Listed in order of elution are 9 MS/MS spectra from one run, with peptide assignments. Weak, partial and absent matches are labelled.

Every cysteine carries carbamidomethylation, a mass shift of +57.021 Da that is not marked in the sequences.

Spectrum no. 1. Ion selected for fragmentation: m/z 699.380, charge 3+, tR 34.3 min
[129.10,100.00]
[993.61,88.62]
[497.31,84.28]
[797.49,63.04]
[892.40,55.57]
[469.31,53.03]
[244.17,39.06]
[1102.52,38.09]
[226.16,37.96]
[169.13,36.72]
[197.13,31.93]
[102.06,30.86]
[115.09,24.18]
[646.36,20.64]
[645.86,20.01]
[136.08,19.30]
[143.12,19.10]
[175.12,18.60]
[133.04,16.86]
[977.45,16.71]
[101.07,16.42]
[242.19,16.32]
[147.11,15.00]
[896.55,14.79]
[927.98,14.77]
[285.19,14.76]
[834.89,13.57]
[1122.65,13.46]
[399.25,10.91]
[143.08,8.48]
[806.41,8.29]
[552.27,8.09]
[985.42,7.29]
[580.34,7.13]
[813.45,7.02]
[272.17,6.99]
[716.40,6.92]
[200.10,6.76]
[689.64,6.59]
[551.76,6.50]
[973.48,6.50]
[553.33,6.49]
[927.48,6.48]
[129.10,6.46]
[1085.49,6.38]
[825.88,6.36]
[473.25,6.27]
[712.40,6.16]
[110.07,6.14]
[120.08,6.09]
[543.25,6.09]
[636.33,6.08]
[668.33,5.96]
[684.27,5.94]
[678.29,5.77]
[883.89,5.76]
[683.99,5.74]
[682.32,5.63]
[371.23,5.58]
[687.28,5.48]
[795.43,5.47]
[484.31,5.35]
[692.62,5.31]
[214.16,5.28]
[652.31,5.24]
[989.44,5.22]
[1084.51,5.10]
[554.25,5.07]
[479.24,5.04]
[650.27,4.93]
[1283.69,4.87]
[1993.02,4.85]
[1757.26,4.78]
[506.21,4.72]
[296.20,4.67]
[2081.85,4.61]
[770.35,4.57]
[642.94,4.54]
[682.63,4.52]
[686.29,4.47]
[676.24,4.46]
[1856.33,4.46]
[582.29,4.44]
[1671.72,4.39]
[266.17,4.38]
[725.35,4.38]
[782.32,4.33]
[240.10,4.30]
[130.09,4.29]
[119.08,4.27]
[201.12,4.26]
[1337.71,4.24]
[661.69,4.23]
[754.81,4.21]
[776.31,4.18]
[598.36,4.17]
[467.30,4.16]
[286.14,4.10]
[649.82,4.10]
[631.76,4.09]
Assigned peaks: y1-H2O 129.10 | y9 993.61 | y9 2+ 497.31 | y7 797.49 | y4 469.31 | y2 244.17 | b9 1102.52 | y2-H2O 226.16 | int PV-CO 169.13 | int PV 197.13 | immonium E 102.06 | immonium C(cam) 133.04 | immonium Q 101.07 | b2 242.19 | y1 147.11 | y8 896.55 | y16 2+ M+1 927.98 | y10 1122.65 | y7 2+ 399.25 | y14 2+ 806.41 | b9 2+ M+1 552.27 | b5-H2O 580.34 | b7 813.45 | b9 2+ 551.76 | b8 973.48 | y16 2+ 927.48 | b9-NH3 1085.49 | b6 712.40 | b9-NH3 2+ 543.25 | b3 371.23 | b7-H2O 795.43 | b4 484.31 | b9-H2O 1084.51 | int PVV 296.20 | y1-NH3 130.09 | int VT 201.12 | b5 598.36 | b11 2+ 649.82
Best candidate: IKELNNTCEPVVTQPKPK as its M+1 isotope, 0.90
Elemental formula: C91H155N25O29S; Residues the ladder does not order: I1-K2, V12-Q14, P15-K16

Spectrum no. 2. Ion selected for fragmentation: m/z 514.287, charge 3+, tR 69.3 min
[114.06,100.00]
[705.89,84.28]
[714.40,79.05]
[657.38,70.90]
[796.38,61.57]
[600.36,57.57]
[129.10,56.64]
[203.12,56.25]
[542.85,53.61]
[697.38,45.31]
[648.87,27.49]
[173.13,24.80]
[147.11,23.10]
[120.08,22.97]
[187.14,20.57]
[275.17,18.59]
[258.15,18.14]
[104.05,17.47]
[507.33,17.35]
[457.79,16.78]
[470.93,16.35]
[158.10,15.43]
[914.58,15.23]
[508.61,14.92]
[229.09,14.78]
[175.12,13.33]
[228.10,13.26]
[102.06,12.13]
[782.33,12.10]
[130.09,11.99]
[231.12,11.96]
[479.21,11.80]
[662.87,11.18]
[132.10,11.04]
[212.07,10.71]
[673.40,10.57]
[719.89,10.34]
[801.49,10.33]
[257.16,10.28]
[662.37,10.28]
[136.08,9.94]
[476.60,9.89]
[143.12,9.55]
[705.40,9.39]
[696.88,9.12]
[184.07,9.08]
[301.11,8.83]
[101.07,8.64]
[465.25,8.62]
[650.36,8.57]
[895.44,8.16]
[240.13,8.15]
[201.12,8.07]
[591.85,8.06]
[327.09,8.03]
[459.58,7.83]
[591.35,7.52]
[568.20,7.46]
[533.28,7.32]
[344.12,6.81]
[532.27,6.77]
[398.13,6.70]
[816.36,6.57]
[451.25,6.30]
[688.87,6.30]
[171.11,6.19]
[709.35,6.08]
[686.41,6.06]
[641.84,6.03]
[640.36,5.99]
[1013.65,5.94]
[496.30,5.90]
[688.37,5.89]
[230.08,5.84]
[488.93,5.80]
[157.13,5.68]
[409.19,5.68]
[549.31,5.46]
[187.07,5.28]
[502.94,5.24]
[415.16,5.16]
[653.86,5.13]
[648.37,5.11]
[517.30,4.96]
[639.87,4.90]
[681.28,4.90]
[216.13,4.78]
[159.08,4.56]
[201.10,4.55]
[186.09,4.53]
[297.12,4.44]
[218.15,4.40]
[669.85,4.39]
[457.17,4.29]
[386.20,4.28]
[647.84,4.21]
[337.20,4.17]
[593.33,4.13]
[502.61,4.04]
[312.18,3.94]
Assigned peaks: b1 114.06 | y12-NH3 2+ 705.89 | y12 2+ 714.40 | y11 2+ 657.38 | y10 2+ 600.36 | y1-H2O 129.10 | y9 2+ 542.85 | y11-NH3 2+ 648.87 | y1 147.11 | y2 275.17 | y2-NH3 258.15 | y8 2+ 507.33 | y7 2+ 457.79 | y7 914.58 | precursor-NH3 3+ 508.61 | int NN 229.09 | b2 228.10 | immonium E 102.06 | y1-NH3 130.09 | y5 673.40 | y6 801.49 | y2-H2O 257.16 | y12 3+ 476.60 | int AV-CO 143.12 | y12-H2O 2+ 705.40 | int NDA 301.11 | immonium Q 101.07 | y10-NH3 2+ 591.85 | y10-H2O 2+ 591.35 | int NND 344.12 | b12-H2O 2+ 688.87 | int AV 171.11 | y8 1013.65 | int ND 230.08 | int DA 187.07 | int NNDA 415.16 | y11-H2O 2+ 648.37 | y4 517.30 | int DA-CO 159.08 | int NN-CO 201.10 | b4 457.17 | y3-H2O 386.20 | y5 2+ 337.20
Best candidate: (ac)-ANNDAVLKRLEQK, 0.99
Elemental formula: C65H113N21O22; Residues the ladder does not order: L10-E11

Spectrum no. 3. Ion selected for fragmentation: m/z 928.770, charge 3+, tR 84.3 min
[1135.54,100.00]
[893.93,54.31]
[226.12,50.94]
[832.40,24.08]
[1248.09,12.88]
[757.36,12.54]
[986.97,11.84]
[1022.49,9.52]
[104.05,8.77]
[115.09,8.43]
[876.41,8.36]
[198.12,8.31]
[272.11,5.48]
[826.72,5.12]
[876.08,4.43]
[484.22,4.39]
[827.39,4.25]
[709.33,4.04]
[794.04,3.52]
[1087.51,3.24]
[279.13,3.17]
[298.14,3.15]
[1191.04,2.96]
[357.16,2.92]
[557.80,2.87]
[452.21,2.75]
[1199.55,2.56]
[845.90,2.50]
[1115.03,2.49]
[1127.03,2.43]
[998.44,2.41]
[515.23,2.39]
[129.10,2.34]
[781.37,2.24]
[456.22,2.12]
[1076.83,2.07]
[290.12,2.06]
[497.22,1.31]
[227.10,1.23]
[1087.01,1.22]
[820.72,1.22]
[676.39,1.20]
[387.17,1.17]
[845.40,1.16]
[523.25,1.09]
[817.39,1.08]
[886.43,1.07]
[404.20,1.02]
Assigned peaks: y22 2+ 1135.54 | y18 2+ 893.93 | int PQ 226.12 | y24 3+ 832.40 | y24 2+ 1248.09 | y19 2+ 986.97 | y20 2+ 1022.49 | immonium M 104.05 | y25 3+ M+1 876.41 | int PQ-CO 198.12 | b3-H2O 272.11 | y25 3+ 876.08 | int PEAW 484.22 | int PQPEAW 709.33 | int PEA 298.14 | y23-NH3 2+ 1191.04 | int MPQ 357.16 | y11 2+ 557.80 | int PQPE 452.21 | y23 2+ 1199.55 | y22-NH3 2+ 1127.03 | b9 998.44 | b5 515.23 | y15 2+ 781.37 | b3 290.12 | b5-H2O 497.22 | int PE 227.10 | y21 2+ 1087.01 | b4 387.17 | y17 2+ 845.40 | int PQPEA 523.25
Best candidate: GTMPQPEAWPGASCAETPAREAAATAR, 0.90
Elemental formula: C116H182N36O40S2; Residues the ladder does not order: G1-T2, G11-A12, S13-E16, T17-R27

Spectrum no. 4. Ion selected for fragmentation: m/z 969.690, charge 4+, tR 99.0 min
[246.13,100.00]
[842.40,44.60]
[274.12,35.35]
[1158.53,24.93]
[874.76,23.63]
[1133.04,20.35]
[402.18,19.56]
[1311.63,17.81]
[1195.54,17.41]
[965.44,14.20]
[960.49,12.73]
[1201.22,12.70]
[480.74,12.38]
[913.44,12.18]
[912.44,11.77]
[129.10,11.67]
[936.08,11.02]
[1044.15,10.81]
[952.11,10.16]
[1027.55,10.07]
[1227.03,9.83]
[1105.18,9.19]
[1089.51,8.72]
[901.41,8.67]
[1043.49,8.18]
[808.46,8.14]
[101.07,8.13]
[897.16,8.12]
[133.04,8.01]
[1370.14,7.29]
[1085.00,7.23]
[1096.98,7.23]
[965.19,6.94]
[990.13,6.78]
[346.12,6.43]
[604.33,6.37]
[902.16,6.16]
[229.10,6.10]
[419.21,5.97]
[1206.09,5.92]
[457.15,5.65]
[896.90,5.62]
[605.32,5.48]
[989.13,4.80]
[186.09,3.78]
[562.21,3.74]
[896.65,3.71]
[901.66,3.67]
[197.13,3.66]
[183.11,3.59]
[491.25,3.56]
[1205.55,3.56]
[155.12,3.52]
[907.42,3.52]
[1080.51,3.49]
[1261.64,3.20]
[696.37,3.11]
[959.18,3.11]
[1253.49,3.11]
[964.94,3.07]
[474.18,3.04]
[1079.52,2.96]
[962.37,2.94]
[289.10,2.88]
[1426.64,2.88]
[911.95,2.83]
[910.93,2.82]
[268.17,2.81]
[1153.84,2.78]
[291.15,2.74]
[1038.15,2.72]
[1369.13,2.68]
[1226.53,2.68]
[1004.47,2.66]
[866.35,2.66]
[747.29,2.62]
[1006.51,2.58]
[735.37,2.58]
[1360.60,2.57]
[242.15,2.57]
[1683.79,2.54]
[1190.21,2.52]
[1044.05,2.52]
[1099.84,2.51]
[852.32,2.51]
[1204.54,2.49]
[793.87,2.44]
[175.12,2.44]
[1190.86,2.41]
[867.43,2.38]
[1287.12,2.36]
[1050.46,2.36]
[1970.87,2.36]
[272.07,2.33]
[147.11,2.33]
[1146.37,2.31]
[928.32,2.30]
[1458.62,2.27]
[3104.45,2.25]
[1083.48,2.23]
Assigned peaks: y4 2+ 246.13 | y15 2+ 842.40 | b2 274.12 | y30 3+ 1158.53 | y23 3+ 874.76 | b3 402.18 | y23 2+ 1311.63 | precursor-NH3 4+ M+1 965.44 | y8 960.49 | y31 3+ 1201.22 | y8 2+ 480.74 | y1-H2O 129.10 | y29 3+ 1105.18 | y9 1089.51 | y27 3+ 1043.49 | immonium Q 101.07 | a1 133.04 | y19 2+ 1085.00 | precursor-NH3 4+ 965.19 | int QCG 346.12 | y5 604.33 | y26 3+ 989.13 | int GQ 186.09 | b4 562.21 | y4 491.25 | y10 M+1 1205.55 | b10 1253.49 | precursor-H2O 4+ 964.94 | int QCGQ 474.18 | int QC 289.10 | y25 2+ 1426.64 | y16 2+ 910.93 | y24 2+ 1369.13 | b6 747.29 | y6 735.37 | int IQ 242.15 | y15 1683.79 | y10 1204.54 | y14 2+ 793.87 | y1 147.11
Best candidate: CIQCGQYLDDPDLKYGQHPPDAVDEPQMLTNEK as its M+1 isotope, 0.90
Elemental formula: C165H252N44O58S3; Residues the ladder does not order: C1-I2, G5-Q6, P11-K14, Y15-Q17, P20-V23, P26-Q27, T30-E32

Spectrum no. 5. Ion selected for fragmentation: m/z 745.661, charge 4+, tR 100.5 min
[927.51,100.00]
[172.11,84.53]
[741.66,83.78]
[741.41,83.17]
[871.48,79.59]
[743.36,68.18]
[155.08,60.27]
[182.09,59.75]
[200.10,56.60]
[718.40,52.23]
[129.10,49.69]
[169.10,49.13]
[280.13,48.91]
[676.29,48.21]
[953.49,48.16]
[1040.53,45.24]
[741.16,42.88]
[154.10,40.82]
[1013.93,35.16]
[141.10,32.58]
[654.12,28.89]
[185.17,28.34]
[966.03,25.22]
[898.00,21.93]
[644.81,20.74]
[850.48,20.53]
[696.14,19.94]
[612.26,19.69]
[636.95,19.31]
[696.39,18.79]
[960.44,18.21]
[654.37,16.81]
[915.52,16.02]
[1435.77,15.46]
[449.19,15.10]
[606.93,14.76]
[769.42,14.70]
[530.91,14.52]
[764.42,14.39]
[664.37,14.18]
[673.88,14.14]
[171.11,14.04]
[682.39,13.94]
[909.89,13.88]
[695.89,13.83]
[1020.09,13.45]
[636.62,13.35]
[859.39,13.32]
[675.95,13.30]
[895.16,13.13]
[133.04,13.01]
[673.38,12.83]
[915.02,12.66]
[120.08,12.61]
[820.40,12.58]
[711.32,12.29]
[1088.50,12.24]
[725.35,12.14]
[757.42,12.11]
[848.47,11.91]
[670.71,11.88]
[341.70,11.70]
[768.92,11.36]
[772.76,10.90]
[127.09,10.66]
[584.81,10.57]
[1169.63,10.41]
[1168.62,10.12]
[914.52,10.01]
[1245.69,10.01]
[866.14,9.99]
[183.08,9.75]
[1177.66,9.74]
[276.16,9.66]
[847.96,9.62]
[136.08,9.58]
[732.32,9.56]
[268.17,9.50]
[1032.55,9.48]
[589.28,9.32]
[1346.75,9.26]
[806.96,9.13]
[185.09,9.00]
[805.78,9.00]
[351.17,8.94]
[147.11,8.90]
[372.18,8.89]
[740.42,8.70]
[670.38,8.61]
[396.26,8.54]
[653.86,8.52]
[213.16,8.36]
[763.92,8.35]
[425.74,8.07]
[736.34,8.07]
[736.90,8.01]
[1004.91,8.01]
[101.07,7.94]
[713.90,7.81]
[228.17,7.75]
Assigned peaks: y27 3+ 927.51 | a2 172.11 | precursor-NH3 4+ M+1 741.66 | precursor-NH3 4+ 741.41 | y25 3+ 871.48 | y7 743.36 | int PG 155.08 | b2-H2O 182.09 | b2 200.10 | y14 2+ 718.40 | y1-H2O 129.10 | int AP 169.10 | b3-NH3 280.13 | y9 953.49 | y10 1040.53 | precursor-H2O 4+ 741.16 | int AP-CO 141.10 | int VI-CO 185.17 | y19 2+ 966.03 | y27 4+ M+1 696.14 | y27 4+ M+2 696.39 | y14 1435.77 | y15 2+ M+1 769.42 | b15-H2O 2+ M+1 764.42 | int AV 171.11 | int PTVIRD 682.39 | y27 4+ 695.89 | y26 3+ 895.16 | y7-H2O 725.35 | b17-H2O 2+ M+1 848.47 | y15 2+ 768.92 | int PG-CO 127.09 | y11 2+ 584.81 | y11 M+1 1169.63 | y11 1168.62 | b2-NH3 183.08 | y2 276.16 | b17-H2O 2+ 847.96 | int PAV 268.17 | b10-NH3 1032.55 | y5 589.28 | int PS 185.09 | b4-NH3 351.17 | y1 147.11 | y7 2+ 372.18 | int PAVK 396.26 | int VI 213.16 | b15-H2O 2+ 763.92 | a1 101.07 | int VK 228.17
Best candidate: QAPAPTVIRDPPSITPAVKSPLPGPSEEK, 0.90
Elemental formula: C133H219N35O42; Residues the ladder does not order: Q1-A2, P5-D10, P11-I14, P16-V18, P21-L22, P23-G24, P25-E27

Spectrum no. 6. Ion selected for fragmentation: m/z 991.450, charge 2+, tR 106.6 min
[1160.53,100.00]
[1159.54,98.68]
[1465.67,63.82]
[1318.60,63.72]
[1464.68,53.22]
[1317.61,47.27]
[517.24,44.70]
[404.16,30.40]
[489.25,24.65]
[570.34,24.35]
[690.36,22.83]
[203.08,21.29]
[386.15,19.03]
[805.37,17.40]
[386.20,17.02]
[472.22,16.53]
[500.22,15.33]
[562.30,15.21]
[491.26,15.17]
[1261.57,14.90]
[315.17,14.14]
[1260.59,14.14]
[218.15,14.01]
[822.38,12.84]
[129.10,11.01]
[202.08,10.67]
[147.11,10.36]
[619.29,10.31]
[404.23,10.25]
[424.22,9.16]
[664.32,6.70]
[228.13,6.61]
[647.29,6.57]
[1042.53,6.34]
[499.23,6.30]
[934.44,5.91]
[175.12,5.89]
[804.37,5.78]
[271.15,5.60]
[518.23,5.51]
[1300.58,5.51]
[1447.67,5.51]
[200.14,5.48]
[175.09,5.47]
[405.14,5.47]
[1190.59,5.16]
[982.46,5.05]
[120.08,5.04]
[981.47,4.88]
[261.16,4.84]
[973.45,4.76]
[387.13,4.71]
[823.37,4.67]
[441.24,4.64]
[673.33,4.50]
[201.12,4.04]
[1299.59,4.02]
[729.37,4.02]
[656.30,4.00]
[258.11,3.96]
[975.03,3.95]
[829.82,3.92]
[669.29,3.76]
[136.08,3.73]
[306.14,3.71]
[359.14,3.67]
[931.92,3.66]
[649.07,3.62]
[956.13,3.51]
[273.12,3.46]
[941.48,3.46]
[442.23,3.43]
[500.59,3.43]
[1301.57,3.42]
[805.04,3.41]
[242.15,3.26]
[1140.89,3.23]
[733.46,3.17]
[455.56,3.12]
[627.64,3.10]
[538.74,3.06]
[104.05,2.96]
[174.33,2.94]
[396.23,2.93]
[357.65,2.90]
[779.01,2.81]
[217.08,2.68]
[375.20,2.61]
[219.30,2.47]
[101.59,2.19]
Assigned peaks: y10 1160.53 | y13 1465.67 | y12 1318.60 | b5 517.24 | b4 404.16 | a5 489.25 | y6 690.36 | b2 203.08 | b4-H2O 386.15 | b8-NH3 805.37 | int ASNI 386.20 | b5-NH3 500.22 | y5 562.30 | y4 491.26 | y11 1261.57 | int SNI 315.17 | y2 218.15 | b8 822.38 | y1-H2O 129.10 | int SN 202.08 | y1 147.11 | y3 404.23 | b6 664.32 | int NI 228.13 | b6-NH3 647.29 | b5-H2O 499.23 | y8 934.44 | b8-H2O 804.37 | y12-H2O 1300.58 | y13-H2O 1447.67 | y2-H2O 200.14 | a2 175.09 | precursor-H2O 2+ 982.46 | immonium F 120.08 | int IF 261.16 | b4-NH3 387.13 | y6-NH3 673.33 | y2-NH3 201.12 | int ASN 273.12 | y12-NH3 1301.57 | immonium M 104.05 | int NIF 375.20
Best candidate: MASNIFGTPEEN(deam)QASWAK, 0.98
Elemental formula: C86H128N22O30S; Residues the ladder does not order: M1-A2, S3-N4, P9-E10, E11-N12

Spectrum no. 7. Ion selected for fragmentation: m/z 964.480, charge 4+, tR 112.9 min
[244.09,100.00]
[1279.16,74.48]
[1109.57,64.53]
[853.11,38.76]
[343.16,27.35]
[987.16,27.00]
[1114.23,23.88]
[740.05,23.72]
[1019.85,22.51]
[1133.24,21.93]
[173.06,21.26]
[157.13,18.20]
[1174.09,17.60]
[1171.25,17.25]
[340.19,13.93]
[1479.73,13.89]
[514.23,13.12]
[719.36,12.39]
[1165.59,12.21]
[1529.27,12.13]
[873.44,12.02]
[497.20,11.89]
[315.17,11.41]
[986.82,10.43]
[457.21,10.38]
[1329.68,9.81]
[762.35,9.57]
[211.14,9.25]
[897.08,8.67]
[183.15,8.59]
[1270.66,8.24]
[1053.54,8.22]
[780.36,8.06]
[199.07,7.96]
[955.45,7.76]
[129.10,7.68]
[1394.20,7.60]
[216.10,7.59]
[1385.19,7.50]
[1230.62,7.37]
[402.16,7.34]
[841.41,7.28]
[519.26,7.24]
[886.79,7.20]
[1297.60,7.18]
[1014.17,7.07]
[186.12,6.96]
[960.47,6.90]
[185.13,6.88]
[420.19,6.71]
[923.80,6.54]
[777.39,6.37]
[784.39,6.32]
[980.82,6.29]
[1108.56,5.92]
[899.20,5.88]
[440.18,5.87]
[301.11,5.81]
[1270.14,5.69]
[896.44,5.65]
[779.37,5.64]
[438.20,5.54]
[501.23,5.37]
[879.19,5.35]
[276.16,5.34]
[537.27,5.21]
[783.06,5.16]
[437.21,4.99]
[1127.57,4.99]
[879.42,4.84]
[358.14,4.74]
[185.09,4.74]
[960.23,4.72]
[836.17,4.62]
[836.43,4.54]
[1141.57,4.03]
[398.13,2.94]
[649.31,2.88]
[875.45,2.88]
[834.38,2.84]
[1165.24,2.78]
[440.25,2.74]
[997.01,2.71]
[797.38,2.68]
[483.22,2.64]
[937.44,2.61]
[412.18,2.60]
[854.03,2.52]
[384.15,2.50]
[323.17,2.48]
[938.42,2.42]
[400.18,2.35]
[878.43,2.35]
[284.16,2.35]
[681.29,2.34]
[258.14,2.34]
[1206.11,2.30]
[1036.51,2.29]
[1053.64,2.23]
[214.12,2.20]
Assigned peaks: b3 244.09 | y23 2+ 1279.16 | y20 2+ 1109.57 | y23 3+ 853.11 | b4 343.16 | y27 3+ M+1 987.16 | y31 3+ 1114.23 | y20 3+ 740.05 | y28 3+ 1019.85 | y32 3+ 1133.24 | b2 173.06 | y21 2+ 1174.09 | y33 3+ 1171.25 | int PIE 340.19 | y27 2+ 1479.73 | b6 514.23 | y7 719.36 | y28 2+ 1529.27 | b6-NH3 497.20 | a4 315.17 | y27 3+ 986.82 | b5 457.21 | y24 2+ 1329.68 | int PI 211.14 | int PI-CO 183.15 | b9-NH3 780.36 | y1-H2O 129.10 | a3 216.10 | y25-NH3 2+ 1385.19 | y22 2+ 1230.62 | int GDQT 402.16 | y24 3+ 886.79 | b14 1297.60 | int VN-CO 186.12 | b5-NH3 440.18 | int GDQ 301.11 | y23-H2O 2+ 1270.14 | b10 896.44 | b9-H2O 779.37 | y2 276.16 | y21 3+ 783.06 | b10-NH3 879.42 | int PS 185.09 | y8 834.38 | int QTPI 440.25 | y18 2+ 997.01 | b9 797.38 | int VGDQ 400.18 | b10-H2O 878.43 | int PSV 284.16 | b8-NH3 681.29 | y2-H2O 258.14 | int VN 214.12
Best candidate: DGAVNGPSVVGDQTPIEPQTSIERLTETKDGSGLEEK as its M+1 isotope, 0.90
Elemental formula: C161H265N45O64; Residues the ladder does not order: D1-G2, P7-V9, G11-Q13, P18-Q19, T20-K29, G31-E35, E36-K37

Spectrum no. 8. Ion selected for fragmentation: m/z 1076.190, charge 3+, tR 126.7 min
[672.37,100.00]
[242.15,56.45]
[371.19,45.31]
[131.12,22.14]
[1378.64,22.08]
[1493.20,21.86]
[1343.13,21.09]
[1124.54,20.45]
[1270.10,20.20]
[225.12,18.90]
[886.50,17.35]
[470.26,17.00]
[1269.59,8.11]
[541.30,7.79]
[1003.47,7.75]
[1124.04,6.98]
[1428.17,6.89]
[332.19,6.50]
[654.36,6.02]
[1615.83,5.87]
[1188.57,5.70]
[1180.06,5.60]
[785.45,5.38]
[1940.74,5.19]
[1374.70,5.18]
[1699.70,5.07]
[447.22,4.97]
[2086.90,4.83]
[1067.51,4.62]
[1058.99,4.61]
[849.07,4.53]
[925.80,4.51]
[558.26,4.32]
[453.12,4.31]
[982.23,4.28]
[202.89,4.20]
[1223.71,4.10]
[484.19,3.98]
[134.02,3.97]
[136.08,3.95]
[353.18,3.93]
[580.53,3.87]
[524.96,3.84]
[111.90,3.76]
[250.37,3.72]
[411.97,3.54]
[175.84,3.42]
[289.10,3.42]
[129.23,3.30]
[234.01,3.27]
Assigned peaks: y6 672.37 | b2 242.15 | b3 371.19 | y23 2+ 1378.64 | y22 2+ 1343.13 | y19 2+ M+1 1124.54 | y21 2+ M+1 1270.10 | b2-NH3 225.12 | y8 886.50 | b4 470.26 | y21 2+ 1269.59 | b5 541.30 | y17 2+ 1003.47 | y19 2+ 1124.04 | y24 2+ 1428.17 | y3 332.19 | y6-H2O 654.36 | y7 785.45 | y12 1374.70 | y4 447.22 | y18 2+ 1067.51 | y18-NH3 2+ 1058.99 | immonium Y 136.08 | b3-H2O 353.18 | int CQ 289.10
Best candidate: LQEVAFYQLQQDCDLSCQITIPKDGQK as its M+1 isotope, 0.80; alternatively LQEVAFYQ(deam)LQQDCDLSCQITIPKDGQK, 0.05

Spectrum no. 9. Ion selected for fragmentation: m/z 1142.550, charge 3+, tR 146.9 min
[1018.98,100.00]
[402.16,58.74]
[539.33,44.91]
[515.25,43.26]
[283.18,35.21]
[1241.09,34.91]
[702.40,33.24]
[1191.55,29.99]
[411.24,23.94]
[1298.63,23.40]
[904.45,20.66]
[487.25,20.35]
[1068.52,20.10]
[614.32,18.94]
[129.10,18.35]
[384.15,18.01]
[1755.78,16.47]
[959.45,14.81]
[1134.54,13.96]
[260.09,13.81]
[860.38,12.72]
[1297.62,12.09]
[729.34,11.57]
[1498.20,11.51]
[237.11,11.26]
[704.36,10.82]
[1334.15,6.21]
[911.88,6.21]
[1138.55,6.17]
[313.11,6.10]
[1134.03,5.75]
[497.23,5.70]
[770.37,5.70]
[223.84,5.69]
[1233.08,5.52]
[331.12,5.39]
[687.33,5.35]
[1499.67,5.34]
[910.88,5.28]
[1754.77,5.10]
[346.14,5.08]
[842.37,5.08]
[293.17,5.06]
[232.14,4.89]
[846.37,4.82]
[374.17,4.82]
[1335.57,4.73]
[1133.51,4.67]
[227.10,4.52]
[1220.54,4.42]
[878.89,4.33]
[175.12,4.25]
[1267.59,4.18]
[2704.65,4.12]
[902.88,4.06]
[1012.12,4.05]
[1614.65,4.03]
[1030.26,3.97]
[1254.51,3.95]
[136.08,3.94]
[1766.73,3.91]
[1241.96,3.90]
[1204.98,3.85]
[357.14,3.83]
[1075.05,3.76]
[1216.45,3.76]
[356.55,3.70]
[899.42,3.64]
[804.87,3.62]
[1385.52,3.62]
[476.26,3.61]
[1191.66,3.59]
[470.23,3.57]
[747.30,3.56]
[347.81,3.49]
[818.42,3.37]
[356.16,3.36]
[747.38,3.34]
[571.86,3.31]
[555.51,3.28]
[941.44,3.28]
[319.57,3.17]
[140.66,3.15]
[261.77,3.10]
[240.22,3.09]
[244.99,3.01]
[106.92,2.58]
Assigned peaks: y18 2+ 1018.98 | y5 539.33 | int PGK 283.18 | y22 2+ 1241.09 | y6 702.40 | y21 2+ 1191.55 | y8 904.45 | y19 2+ 1068.52 | y20 2+ M+1 1134.54 | int SGD 260.09 | y23 2+ 1297.62 | y28 2+ 1498.20 | y10 1138.55 | y20 2+ 1134.03 | int SGDA 331.12 | y15 1754.77 | int VDM 346.14 | y2 232.14 | y1 175.12 | y11 1267.59 | immonium Y 136.08
Best candidate: (ac)-FLKSGDAAIVDMVPGKPMCVESFSDYPPLGR, 0.85
Elemental formula: C153H237N37O46S3; Residues the ladder does not order: F1-K3, S4-A8, P14-K16, P17-V20, S22-F23, S24-D25, P27-L29

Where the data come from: The sample comes from Homo sapiens. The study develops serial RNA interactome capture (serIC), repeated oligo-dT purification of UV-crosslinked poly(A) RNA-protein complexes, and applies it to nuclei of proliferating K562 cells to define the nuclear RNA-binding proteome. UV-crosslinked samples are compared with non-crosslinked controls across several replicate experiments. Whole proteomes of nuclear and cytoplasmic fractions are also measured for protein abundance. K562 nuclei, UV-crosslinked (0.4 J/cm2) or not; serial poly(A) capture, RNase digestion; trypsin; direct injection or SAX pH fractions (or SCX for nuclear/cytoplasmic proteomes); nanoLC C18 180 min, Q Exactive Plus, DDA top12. Sample details: strain: K562; material: cytoplasmic fraction; extract: total protein; method: nanoLC-MS/MS Q Exactive Plus, data-dependent. The protease used was trypsin. Fragmentation was carried out by HCD.